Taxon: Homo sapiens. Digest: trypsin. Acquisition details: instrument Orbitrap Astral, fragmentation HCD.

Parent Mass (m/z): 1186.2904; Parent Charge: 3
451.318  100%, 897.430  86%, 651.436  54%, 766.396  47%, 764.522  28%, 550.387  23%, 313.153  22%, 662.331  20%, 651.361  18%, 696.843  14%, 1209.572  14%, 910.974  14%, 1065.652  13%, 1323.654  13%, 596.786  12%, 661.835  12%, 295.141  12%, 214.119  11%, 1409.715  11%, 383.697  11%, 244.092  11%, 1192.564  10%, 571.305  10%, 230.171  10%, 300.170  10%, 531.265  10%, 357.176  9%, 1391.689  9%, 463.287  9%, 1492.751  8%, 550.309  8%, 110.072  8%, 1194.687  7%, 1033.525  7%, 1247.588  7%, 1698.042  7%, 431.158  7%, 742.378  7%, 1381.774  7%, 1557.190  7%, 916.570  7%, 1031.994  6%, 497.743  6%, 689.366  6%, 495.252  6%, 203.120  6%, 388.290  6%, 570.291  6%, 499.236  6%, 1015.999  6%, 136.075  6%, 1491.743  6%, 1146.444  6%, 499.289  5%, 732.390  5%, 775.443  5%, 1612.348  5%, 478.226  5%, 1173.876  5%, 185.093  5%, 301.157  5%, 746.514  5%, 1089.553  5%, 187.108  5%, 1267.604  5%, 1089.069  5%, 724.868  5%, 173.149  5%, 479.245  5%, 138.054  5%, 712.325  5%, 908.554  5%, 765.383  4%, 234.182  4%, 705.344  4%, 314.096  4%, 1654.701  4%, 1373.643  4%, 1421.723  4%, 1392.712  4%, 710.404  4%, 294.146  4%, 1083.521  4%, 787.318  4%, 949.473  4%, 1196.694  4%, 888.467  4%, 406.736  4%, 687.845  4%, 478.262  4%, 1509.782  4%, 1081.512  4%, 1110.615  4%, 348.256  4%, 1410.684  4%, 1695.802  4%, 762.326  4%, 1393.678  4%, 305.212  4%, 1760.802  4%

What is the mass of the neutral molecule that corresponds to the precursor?
3555.849 Da, which is the difference m/z − 1.00728 multiplied by 3.

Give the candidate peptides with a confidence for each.
(+304.21)-ASSTDMPSQISVVNVDQLWEDSVLTVK(+304.21)
How sure: 99%

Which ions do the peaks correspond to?
451.318 (y1+); 550.387 (y2+); 651.436 (y3+); 764.522 (y4+); 1065.652 (y7+); 1194.687 (y8+); 463.287 (b2+); 550.309 (b3+); 651.361 (b4+); 766.396 (b5+); 897.430 (b6+); 1081.512 (b8+); 1209.572 (b9+); 746.514 (y4-H2O+); 1192.564 (b9-NH3+); 1391.689 (b11-H2O+); 1491.743 (b12-NH3+); 348.256 (a1+); 185.093 (internal-PS); 187.108 (internal-SV); 214.119 (internal-VN); 244.092 (internal-DQ); 295.141 (internal-PSQ-H2O); 300.170 (internal-LW); 313.153 (internal-PSQ); 357.176 (internal-DQL); 431.158 (internal-WED); 305.212 (cleaved tag); 1492.751 (b12-NH3+ iso1)

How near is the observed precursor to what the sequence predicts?
The calculated m/z is 1186.2949, so the error is -3.8 ppm.

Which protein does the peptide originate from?
Protein AHNAK2 (AHNAK2, Q8IVF2), residues 5359 to 5385.